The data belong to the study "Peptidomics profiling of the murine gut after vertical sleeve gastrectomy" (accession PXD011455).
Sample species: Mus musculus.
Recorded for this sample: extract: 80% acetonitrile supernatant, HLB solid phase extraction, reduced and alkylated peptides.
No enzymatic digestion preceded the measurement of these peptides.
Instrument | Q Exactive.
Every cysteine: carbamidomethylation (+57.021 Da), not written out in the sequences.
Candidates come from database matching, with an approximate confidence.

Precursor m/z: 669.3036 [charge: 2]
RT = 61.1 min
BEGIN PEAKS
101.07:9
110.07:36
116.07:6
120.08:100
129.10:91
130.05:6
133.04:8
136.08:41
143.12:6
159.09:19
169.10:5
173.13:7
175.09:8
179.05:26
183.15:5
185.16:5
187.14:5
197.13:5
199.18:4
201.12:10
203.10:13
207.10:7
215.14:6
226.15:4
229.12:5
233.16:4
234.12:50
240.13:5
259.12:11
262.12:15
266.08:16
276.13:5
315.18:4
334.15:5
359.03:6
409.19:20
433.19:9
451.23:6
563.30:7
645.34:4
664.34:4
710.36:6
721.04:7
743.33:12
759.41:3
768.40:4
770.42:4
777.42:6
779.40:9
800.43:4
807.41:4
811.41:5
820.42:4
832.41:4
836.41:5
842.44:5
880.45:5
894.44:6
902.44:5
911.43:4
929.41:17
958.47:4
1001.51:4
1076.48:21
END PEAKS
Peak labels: 179.05 [y1]; 266.08 [y2]; 743.33 [y6]; 929.41 [y7]; 1076.48 [y8]; 262.12 [b2]; 409.19 [b3]; 234.12 [a2]; 563.30 [int FWKT]; 120.08 [imm F]; 133.04 [imm C(cam)]; 159.09 [imm W]
Shortlist:
#1 NFFWKTFTSC: almost certain
Formula: C64H84N14O16S
Explained intensity: 41%
Backbone bonds with an ion: 5 of 9
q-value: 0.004
Species: Mus musculus
Order not fixed by the main ion series: N1-F2, K5-T8